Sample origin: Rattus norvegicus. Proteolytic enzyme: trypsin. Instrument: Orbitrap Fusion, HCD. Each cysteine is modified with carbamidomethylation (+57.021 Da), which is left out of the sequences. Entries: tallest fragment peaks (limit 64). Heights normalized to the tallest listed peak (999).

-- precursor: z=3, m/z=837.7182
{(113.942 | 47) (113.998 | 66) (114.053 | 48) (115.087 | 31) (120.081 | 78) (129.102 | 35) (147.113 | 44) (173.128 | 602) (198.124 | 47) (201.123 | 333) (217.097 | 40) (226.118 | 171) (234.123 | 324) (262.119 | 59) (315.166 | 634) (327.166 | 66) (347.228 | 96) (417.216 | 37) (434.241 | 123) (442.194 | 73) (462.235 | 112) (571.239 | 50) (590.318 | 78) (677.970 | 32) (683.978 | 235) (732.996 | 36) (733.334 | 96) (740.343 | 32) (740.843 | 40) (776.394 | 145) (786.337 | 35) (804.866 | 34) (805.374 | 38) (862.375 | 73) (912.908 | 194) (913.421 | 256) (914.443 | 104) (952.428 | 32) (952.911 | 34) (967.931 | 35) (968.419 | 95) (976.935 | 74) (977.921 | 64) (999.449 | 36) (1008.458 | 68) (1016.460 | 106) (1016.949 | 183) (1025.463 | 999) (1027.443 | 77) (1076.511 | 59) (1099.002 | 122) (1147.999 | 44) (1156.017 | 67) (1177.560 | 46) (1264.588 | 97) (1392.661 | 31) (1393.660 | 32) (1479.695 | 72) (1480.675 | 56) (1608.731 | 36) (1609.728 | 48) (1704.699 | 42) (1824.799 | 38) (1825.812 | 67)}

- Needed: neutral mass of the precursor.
  Result 2510.133 Da; calc: (m/z − 1.00728) × 3.

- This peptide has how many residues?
  It has 21 residues.

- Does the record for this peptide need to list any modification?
  None to report.

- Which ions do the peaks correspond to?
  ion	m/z
imm. F	120.081
y1-H2O	129.102
y1	147.113
a2	173.128
PQ-CO internal	198.124
b2	201.123
PQ internal	226.118
NF-CO internal	234.123
NF internal	262.119
b3	315.166
PQT internal	327.166
y3	347.228
a4	434.241
PQTD internal	442.194
b4	462.235
PQTDE internal	571.239
y5	590.318
y18+++	732.996
y12++	740.343
y12++ isotope	740.843
y6	776.394
y13++	804.866
y13++ isotope	805.374
y14++	862.375
y15++	912.908
b16-H2O++	952.428
b16-NH3++	952.911
y16-H2O++	967.931
y16-NH3++	968.419
y16++	976.935
b17-H2O++	1016.460
b17-NH3++	1016.949
b17++	1025.463
y8	1076.511
y18++	1099.002
y19++	1156.017
y9	1177.560
y10	1264.588
y11	1392.661
y11 isotope	1393.660
y12	1479.695
y13	1608.731
y13 isotope	1609.728
y15	1824.799
y15 isotope	1825.812

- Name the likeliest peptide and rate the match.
  SINFPQTDESQSTYHWQDSLK - 0.99